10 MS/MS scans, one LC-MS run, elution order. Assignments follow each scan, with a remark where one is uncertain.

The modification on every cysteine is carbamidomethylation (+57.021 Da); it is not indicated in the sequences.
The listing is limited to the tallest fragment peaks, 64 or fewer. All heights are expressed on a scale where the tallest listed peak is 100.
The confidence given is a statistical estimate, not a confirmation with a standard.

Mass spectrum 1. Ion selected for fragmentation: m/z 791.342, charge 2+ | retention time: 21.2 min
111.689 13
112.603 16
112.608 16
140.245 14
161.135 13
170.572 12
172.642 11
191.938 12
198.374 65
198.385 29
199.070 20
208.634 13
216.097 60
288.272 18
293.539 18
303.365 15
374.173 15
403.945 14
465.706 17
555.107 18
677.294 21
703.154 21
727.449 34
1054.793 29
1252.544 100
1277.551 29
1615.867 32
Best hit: NTNPSQQNYDTDGK [tentative, 60%]
Ions assigned: 1252.544 [y11], 216.097 [b2], 199.070 [b2-NH3]

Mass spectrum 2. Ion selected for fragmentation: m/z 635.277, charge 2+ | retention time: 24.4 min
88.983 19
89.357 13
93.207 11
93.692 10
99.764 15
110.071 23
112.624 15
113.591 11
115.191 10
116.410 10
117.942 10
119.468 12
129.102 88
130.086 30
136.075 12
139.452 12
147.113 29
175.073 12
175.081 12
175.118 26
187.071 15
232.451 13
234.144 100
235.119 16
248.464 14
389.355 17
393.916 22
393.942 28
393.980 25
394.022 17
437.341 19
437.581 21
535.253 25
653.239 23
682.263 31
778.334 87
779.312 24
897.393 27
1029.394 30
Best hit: ADAPHGADWDSK [fairly confident, 90%]
Ions assigned: 234.144 [y2], 129.102 [y1-H2O], 778.334 [y7], 130.086 [y1-NH3], 147.113 [y1], 535.253 [y4], 110.071 [imm. H], 187.071 [b2]

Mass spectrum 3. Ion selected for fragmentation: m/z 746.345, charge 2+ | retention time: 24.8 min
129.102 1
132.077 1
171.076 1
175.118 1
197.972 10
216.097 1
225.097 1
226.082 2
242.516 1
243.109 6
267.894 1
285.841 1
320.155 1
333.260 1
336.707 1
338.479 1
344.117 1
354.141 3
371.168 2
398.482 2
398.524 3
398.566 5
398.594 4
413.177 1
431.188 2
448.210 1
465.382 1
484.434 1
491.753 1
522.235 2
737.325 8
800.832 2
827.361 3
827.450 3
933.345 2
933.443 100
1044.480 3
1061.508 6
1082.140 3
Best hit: STNQQPVSQEMSR [fairly confident, 90%]
Ions assigned: 933.443 [y8], 737.325 [y6], 1061.508 [y9], 243.109 [internal-NQ], 1044.480 [y9-NH3], 371.168 [internal-NQQ], 431.188 [b4], 522.235 [y4], 413.177 [b4-H2O], 175.118 [y1], 216.097 [internal-TN], 171.076 [b2-H2O]

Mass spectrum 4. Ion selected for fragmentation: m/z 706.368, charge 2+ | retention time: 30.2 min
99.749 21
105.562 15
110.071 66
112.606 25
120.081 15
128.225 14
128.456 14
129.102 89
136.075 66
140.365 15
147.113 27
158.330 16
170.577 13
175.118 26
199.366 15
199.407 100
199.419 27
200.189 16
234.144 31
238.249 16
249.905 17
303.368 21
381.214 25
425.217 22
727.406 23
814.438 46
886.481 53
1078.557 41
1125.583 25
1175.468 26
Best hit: TSVHTHGPTIFSK [fairly confident, 90%]
Ions assigned: 129.102 [y1-H2O], 110.071 [imm. H], 886.481 [y8], 234.144 [y2], 147.113 [y1], 381.214 [y3], 425.217 [b4], 120.081 [imm. F]

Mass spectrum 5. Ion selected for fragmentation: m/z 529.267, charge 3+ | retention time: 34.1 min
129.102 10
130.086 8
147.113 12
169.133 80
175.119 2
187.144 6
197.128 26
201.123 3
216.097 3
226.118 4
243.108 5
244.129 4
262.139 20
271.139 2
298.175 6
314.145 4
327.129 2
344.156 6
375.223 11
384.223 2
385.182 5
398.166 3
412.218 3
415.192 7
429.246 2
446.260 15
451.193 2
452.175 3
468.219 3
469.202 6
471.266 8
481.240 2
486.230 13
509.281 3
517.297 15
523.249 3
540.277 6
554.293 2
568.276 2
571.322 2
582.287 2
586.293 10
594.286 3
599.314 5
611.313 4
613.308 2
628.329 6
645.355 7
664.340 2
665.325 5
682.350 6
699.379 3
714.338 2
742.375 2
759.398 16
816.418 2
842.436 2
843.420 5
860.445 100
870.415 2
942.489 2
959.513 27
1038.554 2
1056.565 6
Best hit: TLSNATGNQLDGAAPR [fairly confident, 90%]
Ions assigned: 197.128 [b2-H2O], 586.293 [y6], 471.266 [y5], 682.350 [y7-NH3], 187.144 [a2], 699.379 [y7], 568.276 [y6-H2O], 175.119 [y1]

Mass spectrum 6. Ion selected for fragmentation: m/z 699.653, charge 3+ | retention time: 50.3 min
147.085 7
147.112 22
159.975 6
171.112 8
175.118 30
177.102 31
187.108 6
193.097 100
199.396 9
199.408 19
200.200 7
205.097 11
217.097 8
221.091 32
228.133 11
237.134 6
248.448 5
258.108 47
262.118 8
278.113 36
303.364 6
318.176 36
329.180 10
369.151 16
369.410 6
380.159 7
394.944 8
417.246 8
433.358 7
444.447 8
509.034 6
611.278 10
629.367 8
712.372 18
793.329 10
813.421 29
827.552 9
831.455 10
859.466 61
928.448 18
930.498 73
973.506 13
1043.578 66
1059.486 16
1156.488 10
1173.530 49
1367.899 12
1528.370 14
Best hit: GYGFGGGSGALNMDTGTHVGNK [fairly confident, 90%]
Ions assigned: 193.097 [a2], 1173.530 [y11], 318.176 [y3], 278.113 [b3], 221.091 [b2], 177.102 [internal-GF-CO], 813.421 [y8], 147.112 [y1], 928.448 [y9], 712.372 [y7], 1059.486 [y10], 205.097 [internal-GF], 228.133 [internal-LN], 793.329 [b10-H2O], 329.180 [internal-SGAL], 262.118 [internal-GFG], 417.246 [y4], 237.134 [internal-HV]

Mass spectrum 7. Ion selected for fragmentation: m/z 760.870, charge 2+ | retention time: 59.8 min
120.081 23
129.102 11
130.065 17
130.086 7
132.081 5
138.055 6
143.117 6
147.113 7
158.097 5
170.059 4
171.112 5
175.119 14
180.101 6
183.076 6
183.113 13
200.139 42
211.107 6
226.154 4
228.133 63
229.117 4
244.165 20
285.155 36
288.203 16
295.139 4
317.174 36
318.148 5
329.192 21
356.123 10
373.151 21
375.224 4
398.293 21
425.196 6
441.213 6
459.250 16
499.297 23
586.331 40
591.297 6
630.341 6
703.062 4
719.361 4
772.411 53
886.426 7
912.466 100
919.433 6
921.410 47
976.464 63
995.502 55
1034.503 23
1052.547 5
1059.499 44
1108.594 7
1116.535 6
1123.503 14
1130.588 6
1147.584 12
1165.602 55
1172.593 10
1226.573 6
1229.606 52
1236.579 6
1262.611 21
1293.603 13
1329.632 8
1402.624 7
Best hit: NLGLM[Oxidation]GM[Oxidation]WSGLGPR [confident, 99%]
Ions assigned: 912.466 [y9-CH4SO], 976.464 [y9], 228.133 [b2], 772.411 [y7], 1229.606 [y12-CH4SO], 1059.499 [y10-CH4SO], 200.139 [a2], 586.331 [y6], 285.155 [b3], 499.297 [y5], 329.192 [y3], 1123.503 [y10], 175.119 [y1], 1293.603 [y12], 1236.579 [y11], 211.107 [b2-NH3], 318.148 [internal-GLM[Oxidation]]

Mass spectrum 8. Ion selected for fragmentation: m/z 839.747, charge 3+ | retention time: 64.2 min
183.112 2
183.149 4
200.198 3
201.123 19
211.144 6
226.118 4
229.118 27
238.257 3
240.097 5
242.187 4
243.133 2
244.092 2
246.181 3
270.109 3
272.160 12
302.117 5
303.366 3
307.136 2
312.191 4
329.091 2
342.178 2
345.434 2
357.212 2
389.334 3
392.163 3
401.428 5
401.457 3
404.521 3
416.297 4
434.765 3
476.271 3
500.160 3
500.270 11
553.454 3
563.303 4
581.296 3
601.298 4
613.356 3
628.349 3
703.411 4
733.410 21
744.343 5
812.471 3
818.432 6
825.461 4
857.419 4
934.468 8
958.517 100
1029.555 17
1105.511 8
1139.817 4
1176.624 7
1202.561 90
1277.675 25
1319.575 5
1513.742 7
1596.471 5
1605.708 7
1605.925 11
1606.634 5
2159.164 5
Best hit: VGQGCLELFPLTPGDDDSAELRK [fairly confident, 90%]
Ions assigned: 1202.561 [y11], 1105.511 [y10], 1513.742 [y14], 818.432 [y7], 744.343 [b7], 857.419 [b8], 312.191 [internal-PLT], 703.411 [y6], 416.297 [y3], 581.296 [internal-PLTPGD], 500.160 [internal-PGDDD], 270.109 [internal-PGD], 342.178 [b4]
Apparently also in the isolation window: VETGIIKPGM[Oxidation]VVTFAPQGLSTEVK (3+), giving 229.118 [b2], 246.181 [y2], 476.271 [y4], 500.270 [b5], 563.303 [y5], 613.356 [b6], 733.410 [y7], 958.517 [y9], 1029.555 [y10], 1176.624 [y11], 1277.675 [y12]

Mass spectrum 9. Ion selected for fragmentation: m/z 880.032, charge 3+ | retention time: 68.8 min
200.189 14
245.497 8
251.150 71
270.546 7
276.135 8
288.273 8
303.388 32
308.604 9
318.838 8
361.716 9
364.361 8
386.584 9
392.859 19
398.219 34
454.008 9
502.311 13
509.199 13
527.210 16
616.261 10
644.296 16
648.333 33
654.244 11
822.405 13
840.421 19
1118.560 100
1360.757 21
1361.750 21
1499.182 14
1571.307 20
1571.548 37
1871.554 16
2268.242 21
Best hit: QFVCDFCDDFSYVDPVDGSHTK [tentative, 60%]
Ions assigned: 840.421 [y8], 644.296 [y6], 822.405 [y8-H2O], 276.135 [b2]

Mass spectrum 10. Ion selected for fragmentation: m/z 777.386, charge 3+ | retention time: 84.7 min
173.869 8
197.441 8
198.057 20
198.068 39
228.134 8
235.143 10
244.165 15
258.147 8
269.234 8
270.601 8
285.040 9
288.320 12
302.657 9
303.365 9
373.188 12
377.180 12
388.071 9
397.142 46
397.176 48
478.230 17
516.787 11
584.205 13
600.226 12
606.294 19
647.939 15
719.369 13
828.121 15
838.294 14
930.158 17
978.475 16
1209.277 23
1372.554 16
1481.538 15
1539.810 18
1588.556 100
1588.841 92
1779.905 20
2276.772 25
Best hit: VYNLGTGQGYSVLQMIQAMEK [fairly confident, 90%]
Ions assigned: 606.294 [y5], 478.230 [y4], 978.475 [y8], 719.369 [y6], 377.180 [b3], 235.143 [a2], 258.147 [y2-H2O]

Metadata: The sample is from Schistosoma mansoni. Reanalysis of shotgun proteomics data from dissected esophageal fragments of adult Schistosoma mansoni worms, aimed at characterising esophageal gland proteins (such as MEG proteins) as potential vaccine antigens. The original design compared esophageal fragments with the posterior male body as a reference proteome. Recorded for this sample: material: esophageal fragment of adult worm; time: adult, 45 days after mouse infection. Digest: trypsin. Spectra were acquired on Q Exactive HF.